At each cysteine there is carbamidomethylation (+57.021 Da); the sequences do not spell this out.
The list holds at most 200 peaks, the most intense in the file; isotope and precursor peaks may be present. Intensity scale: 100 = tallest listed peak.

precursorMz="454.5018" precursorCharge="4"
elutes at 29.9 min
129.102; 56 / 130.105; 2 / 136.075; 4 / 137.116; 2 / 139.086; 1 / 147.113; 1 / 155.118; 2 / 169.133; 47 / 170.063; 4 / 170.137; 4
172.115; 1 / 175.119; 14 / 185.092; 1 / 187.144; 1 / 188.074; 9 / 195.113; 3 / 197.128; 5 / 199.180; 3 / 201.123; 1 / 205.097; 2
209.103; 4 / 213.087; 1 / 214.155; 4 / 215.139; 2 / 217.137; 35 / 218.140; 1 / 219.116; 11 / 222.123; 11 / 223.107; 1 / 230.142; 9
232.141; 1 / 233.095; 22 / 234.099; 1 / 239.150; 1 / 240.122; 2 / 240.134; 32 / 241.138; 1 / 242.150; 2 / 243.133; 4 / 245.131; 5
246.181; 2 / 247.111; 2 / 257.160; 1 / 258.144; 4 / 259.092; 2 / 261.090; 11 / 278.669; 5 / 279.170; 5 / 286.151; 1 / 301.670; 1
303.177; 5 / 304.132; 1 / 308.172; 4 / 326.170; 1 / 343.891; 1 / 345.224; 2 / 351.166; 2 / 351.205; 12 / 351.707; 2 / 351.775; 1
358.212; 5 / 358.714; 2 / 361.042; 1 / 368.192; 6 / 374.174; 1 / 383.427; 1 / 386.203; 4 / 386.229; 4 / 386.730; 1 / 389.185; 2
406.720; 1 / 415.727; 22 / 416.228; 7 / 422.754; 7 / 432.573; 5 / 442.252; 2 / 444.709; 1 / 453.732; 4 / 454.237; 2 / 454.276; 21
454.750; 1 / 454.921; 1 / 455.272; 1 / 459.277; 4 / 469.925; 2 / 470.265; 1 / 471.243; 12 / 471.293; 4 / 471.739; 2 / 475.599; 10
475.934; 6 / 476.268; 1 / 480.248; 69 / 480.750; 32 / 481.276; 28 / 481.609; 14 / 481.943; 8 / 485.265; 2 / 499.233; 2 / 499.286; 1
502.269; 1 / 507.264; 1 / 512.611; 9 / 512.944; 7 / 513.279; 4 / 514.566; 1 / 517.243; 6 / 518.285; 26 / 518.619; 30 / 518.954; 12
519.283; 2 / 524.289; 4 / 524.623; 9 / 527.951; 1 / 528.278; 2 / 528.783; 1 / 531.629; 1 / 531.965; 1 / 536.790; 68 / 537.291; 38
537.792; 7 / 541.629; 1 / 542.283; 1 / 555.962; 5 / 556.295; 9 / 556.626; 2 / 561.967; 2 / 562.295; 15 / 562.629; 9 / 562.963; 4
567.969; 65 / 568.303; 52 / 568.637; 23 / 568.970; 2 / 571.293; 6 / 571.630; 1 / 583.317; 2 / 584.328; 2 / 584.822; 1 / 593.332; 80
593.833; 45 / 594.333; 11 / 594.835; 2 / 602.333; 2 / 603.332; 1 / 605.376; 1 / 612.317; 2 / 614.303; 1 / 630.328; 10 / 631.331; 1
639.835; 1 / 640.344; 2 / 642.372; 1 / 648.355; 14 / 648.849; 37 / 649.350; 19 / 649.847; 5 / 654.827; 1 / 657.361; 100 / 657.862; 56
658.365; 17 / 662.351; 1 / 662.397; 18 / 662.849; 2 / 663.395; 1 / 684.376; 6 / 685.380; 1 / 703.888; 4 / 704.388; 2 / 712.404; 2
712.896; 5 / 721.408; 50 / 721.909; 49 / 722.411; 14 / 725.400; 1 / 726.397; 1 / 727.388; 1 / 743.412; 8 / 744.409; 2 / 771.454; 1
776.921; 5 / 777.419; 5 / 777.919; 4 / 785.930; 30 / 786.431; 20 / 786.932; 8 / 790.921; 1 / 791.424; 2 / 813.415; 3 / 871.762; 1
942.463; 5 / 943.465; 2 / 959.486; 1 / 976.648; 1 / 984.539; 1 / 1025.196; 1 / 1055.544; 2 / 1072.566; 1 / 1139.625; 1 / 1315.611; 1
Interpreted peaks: 175.119 (y1+), 303.177 (y2+), 459.277 (y3+), 230.142 (y3++), 351.205 (y5++), 415.727 (y6++), 959.486 (y7+), 480.248 (y7++), 1072.566 (y8+), 536.790 (y8++), 593.332 (y9++), 657.361 (y10++), 721.408 (y11++), 481.276 (y11+++), 785.930 (y12++), 524.289 (y12+++), 567.969 (y13+++), 245.131 (b2+), 374.174 (b3+), 502.269 (b4+), 630.328 (b5+), 743.412 (b6+), 286.151 (y2-NH3+), 442.252 (y3-NH3+), 571.293 (y4-NH3+), 684.376 (y5-NH3+), 813.415 (y6-NH3+), 406.720 (y6-H2O++), 942.463 (y7-NH3+), 471.243 (y7-H2O++), 1055.544 (y8-NH3+), 528.278 (y8-NH3++), 584.328 (y9-H2O++), 584.822 (y9-NH3++), 648.355 (y10-H2O++), 648.849 (y10-NH3++), 712.404 (y11-H2O++), 712.896 (y11-NH3++), 776.921 (y12-H2O++), 777.419 (y12-NH3++), 612.317 (b5-H2O+), 725.400 (b6-H2O+), 217.137 (a2+), 602.333 (a5+), 214.155 (internal-QL-CO), 215.139 (internal-LE-CO), 233.095 (internal-ME-CO), 240.134 (internal-EK-H2O), 242.150 (internal-QL), 243.133 (internal-LE), 257.160 (internal-KQ), 258.144 (internal-EK), 259.092 (internal-EE), 261.090 (internal-ME), 368.192 (internal-EKQ-H2O), 386.203 (internal-EKQ), 389.185 (internal-MEK), 499.286 (internal-EKQL), 517.243 (internal-MEKQ), 218.140 (a2+ isotope), 234.099 (internal-ME-CO isotope), 241.138 (internal-EK-H2O isotope), 351.707 (y5++ isotope), 416.228 (y6++ isotope), 480.750 (y7++ isotope), 481.609 (y11+++ isotope), 481.943 (y11+++ 2nd isotope), 528.783 (y8-NH3++ isotope), 537.291 (y8++ isotope), 537.792 (y8++ 2nd isotope), 568.303 (y13+++ isotope), 568.637 (y13+++ 2nd isotope), 568.970 (y13+++ 3rd isotope), 593.833 (y9++ isotope), 594.333 (y9++ 2nd isotope), 594.835 (y9++ 3rd isotope), 603.332 (a5+ isotope), 631.331 (b5+ isotope), 649.350 (y10-NH3++ isotope), 649.847 (y10-NH3++ 2nd isotope), 657.862 (y10++ isotope), 658.365 (y10++ 2nd isotope), 685.380 (y5-NH3+ isotope), 721.909 (y11++ isotope), 722.411 (y11++ 2nd isotope), 726.397 (b6-H2O+ isotope), 777.919 (y12-NH3++ isotope), 786.431 (y12++ isotope), 786.932 (y12++ 2nd isotope), 943.465 (y7-NH3+ isotope)
Assignment: IMEKQLLEELERQR (confident, 99%)
PTMs: none | Molecular formula: C77H135N23O25S | Precursor mass error: +3.3 ppm | Matched intensity: 72% | Cleavages seen: 12 of 13 | Source protein: Arginine and glutamate-rich protein 1 (ARGLU1, Q9NWB6) | Species: Homo sapiens | Precursor neutral mass: 1813.978 Da | Order not fixed by the main ion series: L10-E11

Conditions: Biological source: Homo sapiens. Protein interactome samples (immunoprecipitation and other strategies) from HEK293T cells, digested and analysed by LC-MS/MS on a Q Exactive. Sample conditions: strain: HEK293T; material: cells. Digestion: trypsin. Fragmentation by HCD.